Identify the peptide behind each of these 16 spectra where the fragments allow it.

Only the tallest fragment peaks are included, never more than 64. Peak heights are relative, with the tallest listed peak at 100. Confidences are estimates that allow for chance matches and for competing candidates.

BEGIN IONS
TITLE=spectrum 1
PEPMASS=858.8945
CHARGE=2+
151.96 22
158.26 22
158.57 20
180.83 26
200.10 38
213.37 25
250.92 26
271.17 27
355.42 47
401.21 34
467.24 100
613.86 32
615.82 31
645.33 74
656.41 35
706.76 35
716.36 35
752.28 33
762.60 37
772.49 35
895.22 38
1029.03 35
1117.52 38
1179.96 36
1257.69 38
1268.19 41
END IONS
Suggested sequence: AAAQEEEGNTAPFPER - probable
Modifications: none | Molecular formula: C72H109N21O28 | Monoisotopic mass: 1715.7751 Da | Explained intensity: 19%
Fragment annotation: y3 = 401.21, y5 = 645.33, y6 = 716.36, y10 = 1117.52

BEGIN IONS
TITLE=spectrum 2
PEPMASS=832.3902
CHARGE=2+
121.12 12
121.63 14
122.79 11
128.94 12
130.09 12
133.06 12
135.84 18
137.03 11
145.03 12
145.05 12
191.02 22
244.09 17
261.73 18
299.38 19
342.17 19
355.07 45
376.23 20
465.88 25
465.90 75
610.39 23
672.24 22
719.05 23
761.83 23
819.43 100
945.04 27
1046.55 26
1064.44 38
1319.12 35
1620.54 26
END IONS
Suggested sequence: DQDQMNIPFLSAER - possible
Fragment annotation: b2 = 244.09, y7 = 819.43, y9 = 1046.55

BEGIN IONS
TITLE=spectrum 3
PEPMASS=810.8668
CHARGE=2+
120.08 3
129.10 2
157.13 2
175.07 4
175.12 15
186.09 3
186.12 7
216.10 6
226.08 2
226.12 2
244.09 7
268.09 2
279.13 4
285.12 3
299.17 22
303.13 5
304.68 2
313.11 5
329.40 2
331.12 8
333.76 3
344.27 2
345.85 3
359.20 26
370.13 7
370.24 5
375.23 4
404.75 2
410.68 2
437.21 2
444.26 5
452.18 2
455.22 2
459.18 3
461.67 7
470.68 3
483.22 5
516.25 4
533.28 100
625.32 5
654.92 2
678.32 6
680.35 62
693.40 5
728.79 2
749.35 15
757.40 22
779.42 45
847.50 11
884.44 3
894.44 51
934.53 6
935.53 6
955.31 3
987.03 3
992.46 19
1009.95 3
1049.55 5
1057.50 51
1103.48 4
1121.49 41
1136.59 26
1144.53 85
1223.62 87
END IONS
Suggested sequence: SSSSQSYDVFPNFR - confident
Modifications: none | Molecular formula: C71H101N19O25 | Monoisotopic mass: 1619.7216 Da | Explained intensity: 52%
Fragment annotation: immonium F = 120.08, b2 = 175.07, y1 = 175.12, internal-SQ = 216.10, b3-H2O = 244.09, internal-SSQ-H2O = 285.12, internal-SSQ = 303.13, b4-H2O = 331.12, b5-H2O = 459.18, y4-NH3 = 516.25, y4 = 533.28, y5 = 680.35, y6 = 779.42, y7 = 894.44, y8 = 1057.50, y9 = 1144.53

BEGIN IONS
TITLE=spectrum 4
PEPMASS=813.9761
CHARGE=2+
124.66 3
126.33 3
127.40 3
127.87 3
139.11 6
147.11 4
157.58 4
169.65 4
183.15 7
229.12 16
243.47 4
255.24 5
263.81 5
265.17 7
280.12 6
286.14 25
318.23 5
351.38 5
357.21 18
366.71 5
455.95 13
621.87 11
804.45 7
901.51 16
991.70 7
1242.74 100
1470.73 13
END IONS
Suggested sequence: VEGVPLGLSSFPALLK - probable
Modifications: none | Molecular formula: C77H127N17O21 | Monoisotopic mass: 1625.9392 Da | Explained intensity: 50%
Fragment annotation: y1 = 147.11, b2 = 229.12, b3 = 286.14, y12++ = 621.87, y12 = 1242.74

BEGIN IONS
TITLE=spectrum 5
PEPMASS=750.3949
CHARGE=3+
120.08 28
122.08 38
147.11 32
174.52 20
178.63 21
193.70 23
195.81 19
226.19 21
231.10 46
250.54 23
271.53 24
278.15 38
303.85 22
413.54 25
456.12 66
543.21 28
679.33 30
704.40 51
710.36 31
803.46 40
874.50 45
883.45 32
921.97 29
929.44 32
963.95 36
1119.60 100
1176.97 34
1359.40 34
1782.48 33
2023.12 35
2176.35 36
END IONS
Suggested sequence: TETNIASGAVSVSSAAVELALMK - probable
Modifications: none | Molecular formula: C95H165N25O35S | Monoisotopic mass: 2248.1621 Da | Explained intensity: 33%
Fragment annotation: y1 = 147.11, b2 = 231.10, y2 = 278.15, y6 = 704.40, y7 = 803.46, y8 = 874.50, y11 = 1119.60

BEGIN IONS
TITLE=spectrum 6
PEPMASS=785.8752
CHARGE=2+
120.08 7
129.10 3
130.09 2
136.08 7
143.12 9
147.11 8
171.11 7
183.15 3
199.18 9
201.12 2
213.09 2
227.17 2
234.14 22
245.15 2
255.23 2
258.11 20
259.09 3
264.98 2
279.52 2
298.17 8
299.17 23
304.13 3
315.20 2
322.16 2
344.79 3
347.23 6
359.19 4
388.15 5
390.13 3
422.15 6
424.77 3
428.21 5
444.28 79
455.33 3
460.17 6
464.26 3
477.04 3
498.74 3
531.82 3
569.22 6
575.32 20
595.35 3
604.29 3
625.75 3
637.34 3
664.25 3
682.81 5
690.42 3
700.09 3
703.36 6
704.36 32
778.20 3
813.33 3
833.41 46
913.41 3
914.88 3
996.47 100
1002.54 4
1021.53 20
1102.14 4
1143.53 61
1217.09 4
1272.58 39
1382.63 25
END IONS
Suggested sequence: GLQEFYEEMPISK - confident
Modifications: none | Molecular formula: C71H107N15O23S | Monoisotopic mass: 1569.7385 Da | Explained intensity: 80%
Fragment annotation: immonium F = 120.08, y1-H2O = 129.10, y1-NH3 = 130.09, immonium Y = 136.08, a2 = 143.12, y1 = 147.11, b2 = 171.11, internal-IS = 201.12, y2 = 234.14, internal-QE = 258.11, internal-EE = 259.09, internal-PIS = 298.17, b3 = 299.17, y3 = 347.23, internal-EEM = 390.13, internal-YEE = 422.15, b4 = 428.21, y4 = 444.28, y8++ = 498.74, internal-EFYE = 569.22, y5 = 575.32, y6 = 704.36, y7 = 833.41, y8 = 996.47, y9 = 1143.53, y10 = 1272.58, y11-H2O = 1382.63

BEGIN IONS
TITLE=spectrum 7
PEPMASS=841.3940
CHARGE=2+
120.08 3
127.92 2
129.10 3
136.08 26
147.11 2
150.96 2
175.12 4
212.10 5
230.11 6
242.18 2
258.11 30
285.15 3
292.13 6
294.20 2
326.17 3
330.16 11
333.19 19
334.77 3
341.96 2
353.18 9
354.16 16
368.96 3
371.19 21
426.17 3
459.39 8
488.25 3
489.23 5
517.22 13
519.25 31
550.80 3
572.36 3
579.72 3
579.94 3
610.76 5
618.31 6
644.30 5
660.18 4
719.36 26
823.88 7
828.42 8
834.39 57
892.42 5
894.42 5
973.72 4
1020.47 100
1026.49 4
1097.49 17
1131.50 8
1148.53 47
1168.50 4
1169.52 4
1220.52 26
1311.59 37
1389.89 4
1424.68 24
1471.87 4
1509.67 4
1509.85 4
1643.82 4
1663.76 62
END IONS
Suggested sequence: QELYQWDTVADSAR - confident
Modifications: none | Molecular formula: C73H108N20O26 | Monoisotopic mass: 1680.7744 Da | Explained intensity: 66%
Fragment annotation: immonium Y = 136.08, y1 = 175.12, a2 = 230.11, b2 = 258.11, internal-YQ = 292.13, y3 = 333.19, b3-H2O = 353.18, b3-NH3 = 354.16, b3 = 371.19, b4-NH3 = 517.22, y5 = 519.25, y6 = 618.31, b5-H2O = 644.30, y7 = 719.36, y8 = 834.39, y9 = 1020.47, y10-NH3 = 1131.50, y10 = 1148.53, y11 = 1311.59, y12 = 1424.68

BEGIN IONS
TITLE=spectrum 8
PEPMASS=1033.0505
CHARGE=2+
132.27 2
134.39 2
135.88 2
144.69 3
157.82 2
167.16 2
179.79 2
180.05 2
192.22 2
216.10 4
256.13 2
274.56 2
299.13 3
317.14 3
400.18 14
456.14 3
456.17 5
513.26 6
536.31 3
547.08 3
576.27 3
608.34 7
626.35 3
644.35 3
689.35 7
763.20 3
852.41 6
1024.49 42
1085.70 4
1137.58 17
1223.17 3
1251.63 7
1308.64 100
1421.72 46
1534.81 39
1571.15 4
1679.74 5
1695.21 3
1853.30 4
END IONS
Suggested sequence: TNTTILLGNIATYLNEGTR - confident
Modifications: none | Molecular formula: C89H149N25O31 | Monoisotopic mass: 2064.0851 Da | Explained intensity: 82%
Fragment annotation: b2 = 216.10, b3-H2O = 299.13, b3 = 317.14, b4-H2O = 400.18, b5-H2O = 513.26, y5 = 576.27, b6-H2O = 626.35, b6 = 644.35, y6 = 689.35, y7 = 852.41, y9 = 1024.49, y10 = 1137.58, y11 = 1251.63, y12 = 1308.64, y13 = 1421.72, y14 = 1534.81

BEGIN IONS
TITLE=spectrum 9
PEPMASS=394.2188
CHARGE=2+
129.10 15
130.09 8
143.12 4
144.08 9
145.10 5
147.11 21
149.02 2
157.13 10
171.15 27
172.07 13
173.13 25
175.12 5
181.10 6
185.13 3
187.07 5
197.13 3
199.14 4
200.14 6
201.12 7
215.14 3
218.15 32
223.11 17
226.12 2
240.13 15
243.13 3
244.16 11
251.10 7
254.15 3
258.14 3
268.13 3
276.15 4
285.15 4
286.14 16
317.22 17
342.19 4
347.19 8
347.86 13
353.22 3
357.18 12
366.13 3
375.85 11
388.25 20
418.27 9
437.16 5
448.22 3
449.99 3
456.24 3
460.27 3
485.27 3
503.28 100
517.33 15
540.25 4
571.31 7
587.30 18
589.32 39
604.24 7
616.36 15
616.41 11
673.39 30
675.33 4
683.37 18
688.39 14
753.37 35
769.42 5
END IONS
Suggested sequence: NGLDAVAK - confident
Modifications: none | Molecular formula: C33H58N10O12 | Monoisotopic mass: 786.4236 Da | Explained intensity: 45% | Protein: Large ribosomal subunit protein bL28c (RPL28, O22795)
Fragment annotation: y1-H2O = 129.10, y1-NH3 = 130.09, a2 = 144.08, y1 = 147.11, b2 = 172.07, y2-H2O = 200.14, y2-NH3 = 201.12, y2 = 218.15, b3-NH3 = 268.13, b3 = 285.15, internal-GLD = 286.14, y3 = 317.22, internal-GLDA = 357.18, y4 = 388.25, y5-H2O = 485.27, y5 = 503.28, y6 = 616.36, y7 = 673.39

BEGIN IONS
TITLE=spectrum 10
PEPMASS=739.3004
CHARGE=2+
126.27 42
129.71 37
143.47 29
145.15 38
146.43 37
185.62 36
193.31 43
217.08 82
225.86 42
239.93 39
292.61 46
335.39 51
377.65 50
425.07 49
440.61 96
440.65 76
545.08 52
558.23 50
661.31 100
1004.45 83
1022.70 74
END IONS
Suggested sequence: DENDEDVEDLER - possible
Fragment annotation: a2 = 217.08, y5 = 661.31, y8 = 1004.45

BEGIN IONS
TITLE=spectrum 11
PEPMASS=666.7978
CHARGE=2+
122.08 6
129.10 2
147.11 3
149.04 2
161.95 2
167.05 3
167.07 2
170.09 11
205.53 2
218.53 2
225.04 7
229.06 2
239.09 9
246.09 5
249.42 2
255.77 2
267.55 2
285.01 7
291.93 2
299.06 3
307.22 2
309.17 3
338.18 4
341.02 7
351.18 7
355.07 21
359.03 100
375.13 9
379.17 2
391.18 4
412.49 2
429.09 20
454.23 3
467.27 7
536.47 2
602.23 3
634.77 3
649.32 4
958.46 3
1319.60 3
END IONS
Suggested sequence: NMEVQNYGYSK - probable
Modifications: none | Molecular formula: C57H85N15O20S | Monoisotopic mass: 1331.5816 Da | Explained intensity: 10%
Fragment annotation: y1-H2O = 129.10, y1 = 147.11, b2-NH3 = 229.06, b2 = 246.09, b3 = 375.13, y4 = 454.23, y8 = 958.46

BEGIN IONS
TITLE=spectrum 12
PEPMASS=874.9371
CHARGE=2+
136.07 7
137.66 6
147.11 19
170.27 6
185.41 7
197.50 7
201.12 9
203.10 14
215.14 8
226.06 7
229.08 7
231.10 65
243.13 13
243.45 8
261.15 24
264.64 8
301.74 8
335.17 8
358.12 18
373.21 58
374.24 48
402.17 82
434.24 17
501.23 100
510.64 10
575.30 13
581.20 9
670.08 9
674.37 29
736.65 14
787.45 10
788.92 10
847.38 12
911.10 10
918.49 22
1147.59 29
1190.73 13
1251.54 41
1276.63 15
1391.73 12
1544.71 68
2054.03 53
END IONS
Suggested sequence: TELEETQMIVTTPEK - confident
Modifications: none | Molecular formula: C74H125N17O29S | Monoisotopic mass: 1747.8550 Da | Explained intensity: 29%
Fragment annotation: y1 = 147.11, a2 = 203.10, b2 = 231.10, y3 = 373.21, y5 = 575.30, y6 = 674.37, y7 = 787.45, y8 = 918.49, y10 = 1147.59, y11 = 1276.63

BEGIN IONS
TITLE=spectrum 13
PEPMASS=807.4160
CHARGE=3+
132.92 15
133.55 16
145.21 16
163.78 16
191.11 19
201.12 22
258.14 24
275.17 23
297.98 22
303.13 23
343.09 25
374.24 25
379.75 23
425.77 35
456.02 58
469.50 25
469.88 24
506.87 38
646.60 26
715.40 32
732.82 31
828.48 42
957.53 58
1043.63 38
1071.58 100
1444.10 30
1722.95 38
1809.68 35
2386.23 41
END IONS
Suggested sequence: AALSTFSEGDLSAVNELNNLVQK - probable
Modifications: none | Molecular formula: C104H170N28O38 | Monoisotopic mass: 2419.2231 Da | Explained intensity: 33%
Fragment annotation: y2-NH3 = 258.14, y2 = 275.17, y3 = 374.24, y6 = 715.40, y7 = 828.48, y8 = 957.53, y9 = 1071.58

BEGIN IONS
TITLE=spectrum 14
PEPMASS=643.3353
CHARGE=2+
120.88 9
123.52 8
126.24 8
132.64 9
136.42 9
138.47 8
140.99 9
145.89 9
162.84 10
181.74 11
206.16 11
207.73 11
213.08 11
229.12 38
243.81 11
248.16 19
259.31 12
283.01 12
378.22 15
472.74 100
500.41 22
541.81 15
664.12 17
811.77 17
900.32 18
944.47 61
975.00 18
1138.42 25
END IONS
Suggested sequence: DLLPGAGEAVDTK - probable
Modifications: none | Molecular formula: C55H92N14O21 | Monoisotopic mass: 1284.6561 Da | Explained intensity: 42%
Fragment annotation: b2 = 229.12, y2 = 248.16, y10++ = 472.74, y10 = 944.47

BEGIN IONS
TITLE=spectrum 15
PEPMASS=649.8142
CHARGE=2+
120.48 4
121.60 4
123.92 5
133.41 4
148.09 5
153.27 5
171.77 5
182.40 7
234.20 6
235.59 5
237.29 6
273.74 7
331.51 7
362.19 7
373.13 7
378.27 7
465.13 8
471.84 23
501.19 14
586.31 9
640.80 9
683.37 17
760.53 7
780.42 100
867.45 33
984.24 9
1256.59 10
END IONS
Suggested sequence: QSDTSPPPSPASK - probable
Modifications: none | Molecular formula: C54H87N15O22 | Monoisotopic mass: 1297.6150 Da | Explained intensity: 55%
Fragment annotation: b5-H2O = 501.19, y6 = 586.31, p-H2O++ = 640.80, y7 = 683.37, y8 = 780.42, y9 = 867.45

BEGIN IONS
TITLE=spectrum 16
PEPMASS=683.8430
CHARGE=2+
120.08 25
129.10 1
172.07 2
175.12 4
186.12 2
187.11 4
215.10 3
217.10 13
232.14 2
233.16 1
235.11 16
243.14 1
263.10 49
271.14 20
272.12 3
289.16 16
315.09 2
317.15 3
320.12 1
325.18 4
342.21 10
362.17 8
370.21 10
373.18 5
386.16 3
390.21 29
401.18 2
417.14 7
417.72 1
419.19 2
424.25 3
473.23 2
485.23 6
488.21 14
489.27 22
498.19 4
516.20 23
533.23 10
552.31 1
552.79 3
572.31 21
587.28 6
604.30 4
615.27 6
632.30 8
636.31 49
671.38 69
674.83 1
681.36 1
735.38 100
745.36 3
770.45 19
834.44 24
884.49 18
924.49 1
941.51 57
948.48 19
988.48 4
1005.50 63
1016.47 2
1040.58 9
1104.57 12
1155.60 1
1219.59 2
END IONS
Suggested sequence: FDVGNVVM[+15.9949]VTGGR - confident
Modifications: oxidation on M8 | Molecular formula: C58H95N17O19S | Monoisotopic mass: 1365.6711 Da | Explained intensity: 89%
Fragment annotation: immonium F = 120.08, internal-GN = 172.07, y1 = 175.12, internal-DV-CO = 187.11, internal-DV = 215.10, y2 = 232.14, a2 = 235.11, b2 = 263.10, internal-VGN = 271.14, internal-DVG = 272.12, y3 = 289.16, b3 = 362.17, internal-VGNV = 370.21, y4-NH3 = 373.18, internal-DVGN = 386.16, y4 = 390.21, b4-H2O = 401.18, y8++ = 417.72, b4 = 419.19, y5 = 489.27, b5-NH3 = 516.20, b5 = 533.23, y11++ = 552.79, y6-CH4SO = 572.31, a6 = 604.30, b6-NH3 = 615.27, b6 = 632.30, y6 = 636.31, y7-CH4SO = 671.38, p-H2O++ = 674.83, y7 = 735.38, y8-CH4SO = 770.45, y8 = 834.44, y9-CH4SO = 884.49, y10-CH4SO = 941.51, y9 = 948.48, y10-NH3 = 988.48, y10 = 1005.50, y11-CH4SO = 1040.58, y11 = 1104.57, y12-CH4SO = 1155.60, y12 = 1219.59

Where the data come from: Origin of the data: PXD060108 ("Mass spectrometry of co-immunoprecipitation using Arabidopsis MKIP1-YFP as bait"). This one is from Arabidopsis thaliana. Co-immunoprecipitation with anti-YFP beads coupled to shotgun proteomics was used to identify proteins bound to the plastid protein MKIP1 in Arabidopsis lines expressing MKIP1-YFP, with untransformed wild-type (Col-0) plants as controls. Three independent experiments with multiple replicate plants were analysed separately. Cleaved with trypsin. Data acquired on Q Exactive. The software merged each recognised isotope cluster into one peak at charge 1.